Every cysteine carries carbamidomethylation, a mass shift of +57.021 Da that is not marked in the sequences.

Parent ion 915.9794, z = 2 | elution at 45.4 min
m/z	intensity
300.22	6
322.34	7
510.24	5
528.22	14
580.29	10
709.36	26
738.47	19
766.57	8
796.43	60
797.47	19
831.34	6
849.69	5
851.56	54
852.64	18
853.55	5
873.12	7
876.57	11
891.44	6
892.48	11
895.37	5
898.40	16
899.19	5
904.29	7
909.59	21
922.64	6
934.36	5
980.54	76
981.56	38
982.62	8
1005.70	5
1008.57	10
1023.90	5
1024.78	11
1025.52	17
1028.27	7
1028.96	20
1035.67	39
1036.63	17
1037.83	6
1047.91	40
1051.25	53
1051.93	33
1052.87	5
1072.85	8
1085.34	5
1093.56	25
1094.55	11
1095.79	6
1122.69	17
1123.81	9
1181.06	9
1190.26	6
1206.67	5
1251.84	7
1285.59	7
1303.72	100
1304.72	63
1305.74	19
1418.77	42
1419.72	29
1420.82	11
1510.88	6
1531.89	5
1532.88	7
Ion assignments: b3 at 300.22; y2 at 322.34; b5-18 at 510.24; b5 at 528.22; y4 at 580.29; y5 at 709.36; b7 at 738.47; y13^2 at 766.57; y6 at 796.43; y6 M+1 at 797.47; b8 at 851.56; b8 M+1 at 852.64; y7-18 at 891.44; y7-17 at 892.48; y7 at 909.59; b9 at 922.64; y8 at 980.54; y8 M+1 at 981.56; b10 at 1035.67; b10 M+1 at 1036.63; y9 at 1093.56; y9 M+1 at 1094.55; b11 at 1122.69; b11 M+1 at 1123.81; y10 at 1206.67; b12 at 1251.84; y11 at 1303.72; y11 M+1 at 1304.72; y12 at 1418.77; y12 M+1 at 1419.72; y13 at 1531.89
Candidate peptides:
1. GLEIDPLLALSEEEFR 0.99
Monoisotopic mass: 1829.9411 Da | Precursor error: +1.7 ppm | From protein: 40S_ribosomal_protein_S15_-_putative (LINF_220009800, A0A6L0XE11) | Location: 26-41 | Organism: Leishmania infantum | Measured neutral mass: 1829.944 Da | Order not fixed by the main ion series: G1-E3, F15-R16

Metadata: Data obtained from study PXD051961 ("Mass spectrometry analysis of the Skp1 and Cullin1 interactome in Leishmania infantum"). Species of origin: Leishmania infantum. Affinity purification–mass spectrometry was used to define the interactomes of the Cullin-1-RING ligase components SKP1 and CUL1 in Leishmania infantum promastigotes. Lines expressing endogenously tagged 3xmyc-mCherry::SKP1 or 3xmyc-mCherry::CUL1 (three replicates each) were immunoprecipitated with anti-myc beads and compared to the untagged parental Cas9 T7 line (two replicates) as a negative control. The peptides result from digestion with trypsin. The peptide ions were fragmented by CID; the mass spectrometer was LTQ Orbitrap Velos. Expect fragment mass errors of up to 0.5 m/z.